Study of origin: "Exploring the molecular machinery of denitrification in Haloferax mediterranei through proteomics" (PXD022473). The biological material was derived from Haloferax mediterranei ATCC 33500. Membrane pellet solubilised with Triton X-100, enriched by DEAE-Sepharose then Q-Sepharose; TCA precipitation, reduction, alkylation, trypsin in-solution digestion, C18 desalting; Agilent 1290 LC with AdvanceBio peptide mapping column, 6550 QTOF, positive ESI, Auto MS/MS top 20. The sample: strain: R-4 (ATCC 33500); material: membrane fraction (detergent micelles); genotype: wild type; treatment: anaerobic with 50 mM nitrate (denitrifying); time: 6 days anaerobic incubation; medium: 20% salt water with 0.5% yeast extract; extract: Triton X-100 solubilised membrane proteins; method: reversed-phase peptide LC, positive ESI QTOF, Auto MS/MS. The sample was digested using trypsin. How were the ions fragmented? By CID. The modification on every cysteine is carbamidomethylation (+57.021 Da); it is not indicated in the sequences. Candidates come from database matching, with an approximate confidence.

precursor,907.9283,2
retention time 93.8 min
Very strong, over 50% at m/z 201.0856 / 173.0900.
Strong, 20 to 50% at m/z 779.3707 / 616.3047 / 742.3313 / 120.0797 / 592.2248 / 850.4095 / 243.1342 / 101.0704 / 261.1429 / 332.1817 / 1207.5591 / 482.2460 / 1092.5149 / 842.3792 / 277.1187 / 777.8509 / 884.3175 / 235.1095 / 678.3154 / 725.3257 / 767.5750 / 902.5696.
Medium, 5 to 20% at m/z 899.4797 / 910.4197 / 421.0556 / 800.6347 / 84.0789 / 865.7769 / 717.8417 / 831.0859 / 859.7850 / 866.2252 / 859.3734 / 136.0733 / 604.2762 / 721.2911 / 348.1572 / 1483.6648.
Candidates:
* RGSDTVYALEDFEAEL	high, 99%
PTMs: none | Molecular formula: C79H119N19O30 | Share of listed intensity explained: 62% | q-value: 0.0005 | Source protein: Small ribosomal subunit protein uS2 (rps2P, I3R899) | Protein positions: 246-261 | Organism: Haloferax mediterranei | Neutral mass: 1813.842 Da | Order taken from the database: R1-V6, F12-E13
Fragment ions:
ion	m/z
imm F	120.0797
imm Y	136.0733
int EA-CO	173.0900
int EA	201.0856
y2-H2O	243.1342
y2	261.1429
int FE	277.1187
y3	332.1817
int FEA	348.1572
b9²⁺	482.2460
b11²⁺	604.2762
b6	616.3047
b13²⁺	742.3313
b14²⁺	777.8509
b7	779.3707
b15²⁺	842.3792
b8	850.4095
b10	1092.5149
b11	1207.5591
b13	1483.6648